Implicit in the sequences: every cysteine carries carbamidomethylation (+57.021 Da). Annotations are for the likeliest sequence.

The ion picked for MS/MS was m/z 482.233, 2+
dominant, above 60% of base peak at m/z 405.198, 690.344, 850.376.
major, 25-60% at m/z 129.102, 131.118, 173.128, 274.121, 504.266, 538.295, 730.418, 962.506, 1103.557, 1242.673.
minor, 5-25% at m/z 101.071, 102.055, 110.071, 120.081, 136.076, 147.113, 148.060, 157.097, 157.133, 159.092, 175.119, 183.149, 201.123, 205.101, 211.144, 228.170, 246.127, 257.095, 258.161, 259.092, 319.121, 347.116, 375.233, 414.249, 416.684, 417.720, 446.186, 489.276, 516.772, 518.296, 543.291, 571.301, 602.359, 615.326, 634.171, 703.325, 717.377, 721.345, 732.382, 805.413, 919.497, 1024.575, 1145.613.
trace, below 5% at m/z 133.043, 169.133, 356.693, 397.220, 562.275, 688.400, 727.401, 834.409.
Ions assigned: {"y6": 850.376, "y5": 690.344, "y3": 405.198, "b2": 274.121, "y4": 504.266, "a2": 246.127, "internal WVKE": 543.291, "immonium E": 102.055, "y1": 148.060, "internal CWV": 446.186, "y6-H2O++": 416.684, "y2-H2O": 259.092, "internal WVK": 414.249, "immonium W": 159.092, "immonium C(cam)": 133.043}
Match: ICWVKEE
Reliability: confident, 99%
Also possible: none close
Modified residues: only the fixed ones
Elemental formula: C43H66N10O13S
Calculated monoisotopic mass: 962.4532 Da
Intensity explained: 36%
Bonds covered: 5 of 6
Protein match: Trifunctional purine biosynthetic protein adenosine-3 (GART, P22102)
Position in protein: 1004-1010
Measured neutral mass: 962.451 Da
Stretches of unproven order: K5-E6

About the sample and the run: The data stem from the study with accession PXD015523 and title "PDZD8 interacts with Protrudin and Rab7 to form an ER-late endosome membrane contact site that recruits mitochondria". Source species: Homo sapiens. Sample conditions: strain: HCT116; material: cells; treatment: DSP crosslinking; extract: immunoprecipitation, on-bead tryptic digest. Enzyme: trypsin. Spectrometer: Q Exactive Plus. Charge deconvolution was applied to those fragments whose charge was readable.